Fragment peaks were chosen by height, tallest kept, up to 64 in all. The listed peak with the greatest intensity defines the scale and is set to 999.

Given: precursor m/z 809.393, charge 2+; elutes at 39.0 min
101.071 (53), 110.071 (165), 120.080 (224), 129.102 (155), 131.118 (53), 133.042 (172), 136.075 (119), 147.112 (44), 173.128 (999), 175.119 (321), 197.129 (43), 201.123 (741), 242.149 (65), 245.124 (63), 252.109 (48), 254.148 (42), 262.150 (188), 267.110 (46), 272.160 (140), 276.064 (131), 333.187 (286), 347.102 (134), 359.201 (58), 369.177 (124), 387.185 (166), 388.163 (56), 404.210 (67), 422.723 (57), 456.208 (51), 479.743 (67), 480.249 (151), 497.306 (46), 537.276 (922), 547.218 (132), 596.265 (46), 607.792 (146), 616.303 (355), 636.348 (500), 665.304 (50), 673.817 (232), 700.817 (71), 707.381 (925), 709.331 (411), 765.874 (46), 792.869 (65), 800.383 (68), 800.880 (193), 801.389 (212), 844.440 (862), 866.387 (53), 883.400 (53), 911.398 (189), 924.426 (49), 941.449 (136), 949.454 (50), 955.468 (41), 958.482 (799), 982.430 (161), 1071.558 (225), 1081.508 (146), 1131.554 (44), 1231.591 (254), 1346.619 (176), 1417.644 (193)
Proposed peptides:
1. SLADC[Carbamidomethyl]LNHAVGFASR | very high, 99%
Theoretical neutral mass: 1616.7729 Da; Matched intensity: 91%; Cleavages seen: 14 of 14; Source protein: Exportin-T (XPOT, O43592); Organism: Homo sapiens; Precursor neutral mass: 1616.771 Da; Order not shown by the fragments: none
Identified fragments: 110.071 -> Imm-H, 120.080 -> Imm-F, 133.042 -> Imm-C(cam), 173.128 -> a2+, 175.119 -> y1+, 201.123 -> b2+, 245.124 -> y2-NH3+, 252.109 -> int(NH), 254.148 -> b3-H2O+, 262.150 -> y2+, 272.160 -> b3+, 276.064 -> int(DC[Carbamidomethyl]), 333.187 -> y3+, 347.102 -> int(ADC[Carbamidomethyl]), 369.177 -> b4-H2O+, 387.185 -> b4+, 388.163 -> int(C[Carbamidomethyl]LN), 422.723 -> y8++, 456.208 -> b8++, 479.743 -> y9++, 480.249 -> y4+, 537.276 -> y5+, 547.218 -> b5+, 607.792 -> y11-NH3++, 616.303 -> y11++, 636.348 -> y6+, 665.304 -> y12-NH3++, 673.817 -> y12++, 700.817 -> y13-NH3++, 707.381 -> y7+, 709.331 -> y13++, 765.874 -> y14++, 800.383 -> parent-H2O++, 800.880 -> parent-NH3++, 801.389 -> parent-NH3++ 13C, 844.440 -> y8+, 883.400 -> a8+, 911.398 -> b8+, 941.449 -> y9-NH3+, 958.482 -> y9+, 982.430 -> b9+, 1071.558 -> y10+, 1081.508 -> b10+, 1231.591 -> y11+, 1346.619 -> y12+, 1417.644 -> y13+

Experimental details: The sample was obtained from Homo sapiens. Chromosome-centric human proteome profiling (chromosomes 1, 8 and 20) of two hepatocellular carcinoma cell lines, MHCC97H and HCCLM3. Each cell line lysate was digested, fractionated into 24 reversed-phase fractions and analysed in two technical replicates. Fragmentation by HCD.